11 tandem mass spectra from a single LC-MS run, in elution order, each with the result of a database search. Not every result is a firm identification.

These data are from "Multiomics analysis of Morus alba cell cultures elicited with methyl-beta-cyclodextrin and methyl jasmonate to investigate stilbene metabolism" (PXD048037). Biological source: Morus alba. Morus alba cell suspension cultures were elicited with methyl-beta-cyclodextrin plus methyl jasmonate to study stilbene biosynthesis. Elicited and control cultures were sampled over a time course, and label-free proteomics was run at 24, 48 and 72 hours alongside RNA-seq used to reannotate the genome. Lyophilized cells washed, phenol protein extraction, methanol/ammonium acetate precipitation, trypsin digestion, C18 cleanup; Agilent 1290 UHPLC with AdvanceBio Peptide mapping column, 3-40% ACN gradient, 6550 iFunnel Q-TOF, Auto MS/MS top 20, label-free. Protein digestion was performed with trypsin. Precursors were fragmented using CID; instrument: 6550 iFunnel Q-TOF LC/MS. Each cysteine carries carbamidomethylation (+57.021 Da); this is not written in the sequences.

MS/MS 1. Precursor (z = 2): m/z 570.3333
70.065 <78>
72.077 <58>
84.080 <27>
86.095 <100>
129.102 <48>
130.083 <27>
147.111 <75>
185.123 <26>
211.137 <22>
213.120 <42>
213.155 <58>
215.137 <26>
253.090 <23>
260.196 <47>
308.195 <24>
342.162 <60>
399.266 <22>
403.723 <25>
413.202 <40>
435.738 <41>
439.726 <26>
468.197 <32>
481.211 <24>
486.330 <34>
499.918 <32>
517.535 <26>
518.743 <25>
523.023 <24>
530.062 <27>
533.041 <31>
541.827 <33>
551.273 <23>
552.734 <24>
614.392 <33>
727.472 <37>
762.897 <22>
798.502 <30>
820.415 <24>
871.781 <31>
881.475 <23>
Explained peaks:
86.095 → L/I immonium
70.065 → P immonium
147.111 → y1
342.162 → b3
129.102 → y1-H2O
260.196 → y2
213.120 → b2
413.202 → b4
727.472 → y6
614.392 → y5
798.502 → y7
84.080 → K-NH3 immonium
130.083 → y1-NH3
Putative IDs:
1. (fo)-ALEALKPELK (very likely)
Matched intensity: 45%
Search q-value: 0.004
Measured neutral mass: 1138.652 Da

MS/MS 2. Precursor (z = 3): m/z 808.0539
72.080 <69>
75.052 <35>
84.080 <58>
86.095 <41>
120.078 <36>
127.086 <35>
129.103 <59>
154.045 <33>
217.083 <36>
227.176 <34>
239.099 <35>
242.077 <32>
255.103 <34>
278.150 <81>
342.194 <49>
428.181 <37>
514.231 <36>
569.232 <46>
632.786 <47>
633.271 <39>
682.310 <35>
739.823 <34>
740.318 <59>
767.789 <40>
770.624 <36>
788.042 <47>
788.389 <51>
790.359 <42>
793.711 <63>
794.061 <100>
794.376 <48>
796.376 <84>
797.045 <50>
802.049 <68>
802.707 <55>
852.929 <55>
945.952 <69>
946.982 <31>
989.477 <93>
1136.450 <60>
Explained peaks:
989.477 → y17²⁺
796.376 → y13²⁺
278.150 → y2
72.080 → V immonium
945.952 → y16²⁺
802.049 → parent-H2O³⁺
1136.450 → y9
740.318 → y12²⁺ 13C
129.103 → y1-H2O
84.080 → K-NH3 immonium
632.786 → y10²⁺
86.095 → L/I immonium
428.181 → b4-NH3
514.231 → b5-H2O
217.083 → b2
682.310 → y11²⁺
739.823 → y12²⁺
Putative IDs:
1. ESGK(carb)SSVLLDVKPWDDETDMK (long shot)
2. (carb)-ESGKSSVLLDVKPWDDETDMK (long shot)
The fragments leave the site open.
Measured neutral mass: 2421.140 Da

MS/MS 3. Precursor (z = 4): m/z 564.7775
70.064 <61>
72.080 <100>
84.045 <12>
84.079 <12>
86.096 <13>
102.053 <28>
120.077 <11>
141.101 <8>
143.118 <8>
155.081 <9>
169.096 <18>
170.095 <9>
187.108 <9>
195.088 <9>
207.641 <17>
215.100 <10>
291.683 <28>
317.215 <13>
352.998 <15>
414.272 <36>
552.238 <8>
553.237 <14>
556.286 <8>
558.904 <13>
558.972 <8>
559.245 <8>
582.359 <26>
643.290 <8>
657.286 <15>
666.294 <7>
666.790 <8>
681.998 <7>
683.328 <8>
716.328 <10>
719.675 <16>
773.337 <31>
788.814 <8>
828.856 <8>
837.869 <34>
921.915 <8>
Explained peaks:
72.080 → V immonium
70.064 → P immonium
414.272 → y4
291.683 → y6²⁺
102.053 → E immonium
582.359 → y6
169.096 → int(PA)
207.641 → y4²⁺
86.096 → L/I immonium
317.215 → y3
84.045 → E-H2O immonium
84.079 → K-NH3 immonium
215.100 → b2
187.108 → a2
155.081 → int(PG)
141.101 → int(PA-CO)
683.328 → y13²⁺
Putative IDs:
1. VDTNSNLFTTVTVDEPAPGLK plus a potassium ion in place of a proton (+37.956 Da), site not determined (toss-up)
Measured neutral mass: 2255.081 Da

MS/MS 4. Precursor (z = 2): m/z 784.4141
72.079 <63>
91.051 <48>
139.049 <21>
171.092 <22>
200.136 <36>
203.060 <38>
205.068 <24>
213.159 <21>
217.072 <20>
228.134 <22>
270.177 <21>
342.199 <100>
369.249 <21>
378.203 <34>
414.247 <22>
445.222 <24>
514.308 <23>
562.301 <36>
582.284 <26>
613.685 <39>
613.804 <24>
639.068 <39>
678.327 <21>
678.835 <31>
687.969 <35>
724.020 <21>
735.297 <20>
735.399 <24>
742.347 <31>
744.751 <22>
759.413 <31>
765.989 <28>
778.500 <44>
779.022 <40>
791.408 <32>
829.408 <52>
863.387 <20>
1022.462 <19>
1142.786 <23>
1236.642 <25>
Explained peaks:
342.199 → b3
72.079 → V immonium
791.408 → y7
759.413 → b7-H2O
213.159 → b2
678.327 → y6
Putative IDs:
1. VLEVAQHLGESMVR (long shot)
Measured neutral mass: 1566.814 Da

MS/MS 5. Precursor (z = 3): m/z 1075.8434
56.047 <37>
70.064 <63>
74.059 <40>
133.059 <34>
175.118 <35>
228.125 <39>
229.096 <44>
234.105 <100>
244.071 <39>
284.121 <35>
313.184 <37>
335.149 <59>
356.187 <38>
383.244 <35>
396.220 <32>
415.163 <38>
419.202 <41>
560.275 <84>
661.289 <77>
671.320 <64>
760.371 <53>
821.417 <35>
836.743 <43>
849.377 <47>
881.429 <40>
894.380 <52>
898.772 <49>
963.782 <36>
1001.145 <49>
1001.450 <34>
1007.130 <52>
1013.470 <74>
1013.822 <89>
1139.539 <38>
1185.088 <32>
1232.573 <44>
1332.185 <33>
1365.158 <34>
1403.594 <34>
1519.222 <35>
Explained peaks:
560.275 → y5
70.064 → P immonium
894.380 → y18²⁺
175.118 → y1
1403.594 → y14
Putative IDs:
1. WVVQGAIDVNIGANPSAEGADADEAVDDQAAR as its M+1 isotope (long shot)
Measured neutral mass: 3224.508 Da (M+1 peak)

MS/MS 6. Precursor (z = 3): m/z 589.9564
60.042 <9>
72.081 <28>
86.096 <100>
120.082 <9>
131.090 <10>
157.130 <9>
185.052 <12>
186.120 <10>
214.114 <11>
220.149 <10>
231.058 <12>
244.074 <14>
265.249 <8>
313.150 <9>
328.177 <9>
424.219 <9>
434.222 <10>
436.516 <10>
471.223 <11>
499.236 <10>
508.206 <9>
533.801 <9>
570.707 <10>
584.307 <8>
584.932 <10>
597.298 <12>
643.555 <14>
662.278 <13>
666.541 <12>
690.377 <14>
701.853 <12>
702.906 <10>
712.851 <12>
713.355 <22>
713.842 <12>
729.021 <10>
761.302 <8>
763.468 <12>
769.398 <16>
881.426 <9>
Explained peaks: no ion series assigned
Putative IDs: none found
Measured neutral mass: 1766.847 Da

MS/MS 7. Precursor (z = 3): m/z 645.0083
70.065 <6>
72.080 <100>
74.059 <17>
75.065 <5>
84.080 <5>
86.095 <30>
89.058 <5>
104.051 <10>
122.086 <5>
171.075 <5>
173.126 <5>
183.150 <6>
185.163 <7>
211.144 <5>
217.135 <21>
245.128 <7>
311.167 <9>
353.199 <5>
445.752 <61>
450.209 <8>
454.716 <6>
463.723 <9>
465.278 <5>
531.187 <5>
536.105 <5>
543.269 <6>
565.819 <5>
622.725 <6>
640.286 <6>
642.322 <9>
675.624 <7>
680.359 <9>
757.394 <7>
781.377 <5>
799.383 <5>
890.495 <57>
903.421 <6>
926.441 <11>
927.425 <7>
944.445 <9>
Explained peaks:
72.080 → V immonium
445.752 → y8²⁺
890.495 → y8
86.095 → L/I immonium
217.135 → a2
74.059 → y1²⁺
926.441 → b9-H2O
104.051 → M immonium
642.322 → b6
680.359 → y6
944.445 → b9
245.128 → b2
927.425 → b9-NH3
543.269 → b5
70.065 → P immonium
183.150 → int(PI-CO)
211.144 → int(PI)
84.080 → K-NH3 immonium
Putative IDs:
1. MISNPVNSTVPIASEVFK (likely)
Measured neutral mass: 1932.003 Da

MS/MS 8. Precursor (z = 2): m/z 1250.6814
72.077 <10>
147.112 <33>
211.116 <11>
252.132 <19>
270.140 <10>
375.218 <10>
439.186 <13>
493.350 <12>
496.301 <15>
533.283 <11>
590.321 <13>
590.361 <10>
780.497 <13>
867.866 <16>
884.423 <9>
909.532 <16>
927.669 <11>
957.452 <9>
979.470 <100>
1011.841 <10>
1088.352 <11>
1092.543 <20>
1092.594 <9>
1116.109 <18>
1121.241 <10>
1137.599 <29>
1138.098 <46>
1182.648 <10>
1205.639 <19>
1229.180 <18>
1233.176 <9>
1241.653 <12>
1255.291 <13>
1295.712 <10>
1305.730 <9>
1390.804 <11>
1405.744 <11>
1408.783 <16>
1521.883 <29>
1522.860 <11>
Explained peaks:
979.470 → y9
1138.098 → y21²⁺ 13C
147.112 → y1
1521.883 → b14
1137.599 → y21²⁺
1092.543 → y10
1205.639 → y11
1408.783 → b13
909.532 → b8
496.301 → b5
590.321 → y6
780.497 → b7
1241.653 → parent-H2O²⁺
533.283 → y5
1405.744 → y13
1390.804 → b13-H2O
1295.712 → b12
375.218 → y3
Putative IDs:
1. LIPATLK(carb)EGETVLLPEYGGTEVK (long shot)
2. (carb)-LIPATLKEGETVLLPEYGGTEVK (long shot)
The fragments leave the site open.
Measured neutral mass: 2499.348 Da

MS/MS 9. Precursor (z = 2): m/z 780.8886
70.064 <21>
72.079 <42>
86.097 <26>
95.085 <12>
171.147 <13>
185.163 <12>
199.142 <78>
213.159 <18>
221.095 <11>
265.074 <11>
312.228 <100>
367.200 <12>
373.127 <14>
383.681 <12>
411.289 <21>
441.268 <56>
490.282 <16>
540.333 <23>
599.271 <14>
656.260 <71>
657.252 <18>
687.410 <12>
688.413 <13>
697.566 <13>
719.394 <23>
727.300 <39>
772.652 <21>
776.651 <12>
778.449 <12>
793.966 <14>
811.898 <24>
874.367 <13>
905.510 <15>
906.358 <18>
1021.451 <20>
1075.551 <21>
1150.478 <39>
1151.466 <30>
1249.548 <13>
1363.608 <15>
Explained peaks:
312.228 → b3
199.142 → b2
656.260 → y5
441.268 → int(VLVE)
72.079 → V immonium
727.300 → y6
1150.478 → y9
86.097 → L/I immonium
540.333 → b5
411.289 → b4
70.064 → P immonium
1021.451 → y8
213.159 → int(VL)
905.510 → b8
373.127 → y3
874.367 → y7
171.147 → a2
1249.548 → y10
185.163 → int(VL-CO)
687.410 → b6
Putative IDs:
1. VVLVEFFAPWCGH (near certain)
Matched intensity: 67%
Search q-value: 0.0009
Measured neutral mass: 1559.763 Da

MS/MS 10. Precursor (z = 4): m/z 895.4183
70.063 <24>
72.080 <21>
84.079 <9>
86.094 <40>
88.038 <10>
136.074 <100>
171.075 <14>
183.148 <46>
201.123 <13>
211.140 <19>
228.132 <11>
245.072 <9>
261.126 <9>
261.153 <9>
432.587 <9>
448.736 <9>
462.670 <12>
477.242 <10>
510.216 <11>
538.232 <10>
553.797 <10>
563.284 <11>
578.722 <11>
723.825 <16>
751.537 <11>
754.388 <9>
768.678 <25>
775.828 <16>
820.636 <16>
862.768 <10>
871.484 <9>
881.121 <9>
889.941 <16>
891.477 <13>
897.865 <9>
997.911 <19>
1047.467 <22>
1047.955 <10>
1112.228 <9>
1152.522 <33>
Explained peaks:
136.074 → Y immonium
86.094 → L/I immonium
1152.522 → y19²⁺
768.678 → y19³⁺
70.063 → P immonium
1047.467 → y17²⁺
72.080 → V immonium
997.911 → y16²⁺
775.828 → y12²⁺
201.123 → a2
563.284 → b4
88.038 → a1
897.865 → y14²⁺
448.736 → b7²⁺
Putative IDs:
1. DLYK(carb)SFVSEYPIVSIEDPFDQDDWEHYAK (long shot)
Measured neutral mass: 3577.644 Da

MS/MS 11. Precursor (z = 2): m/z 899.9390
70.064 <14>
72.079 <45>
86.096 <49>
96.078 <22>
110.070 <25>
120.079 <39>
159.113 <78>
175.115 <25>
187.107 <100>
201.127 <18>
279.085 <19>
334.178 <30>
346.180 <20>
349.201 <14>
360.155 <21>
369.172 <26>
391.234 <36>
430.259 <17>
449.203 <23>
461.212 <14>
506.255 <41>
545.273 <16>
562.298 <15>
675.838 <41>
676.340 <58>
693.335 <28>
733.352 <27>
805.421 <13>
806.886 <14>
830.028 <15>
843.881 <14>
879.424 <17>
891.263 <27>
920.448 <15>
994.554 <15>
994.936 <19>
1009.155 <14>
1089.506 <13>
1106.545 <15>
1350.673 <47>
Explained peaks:
187.107 → b2
159.113 → a2
676.340 → y11²⁺ 13C
86.096 → L/I immonium
1350.673 → y11
72.079 → V immonium
506.255 → y4
675.838 → y11²⁺
120.079 → F immonium
391.234 → y3
334.178 → b3
733.352 → y12²⁺
449.203 → b4
360.155 → int(FDP)
545.273 → y9-NH3²⁺
1106.545 → y9
806.886 → y13²⁺
70.064 → P immonium
Putative IDs:
1. SVFDPFSLDVWDPFK (very likely)
Matched intensity: 63%
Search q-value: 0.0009
Measured neutral mass: 1797.863 Da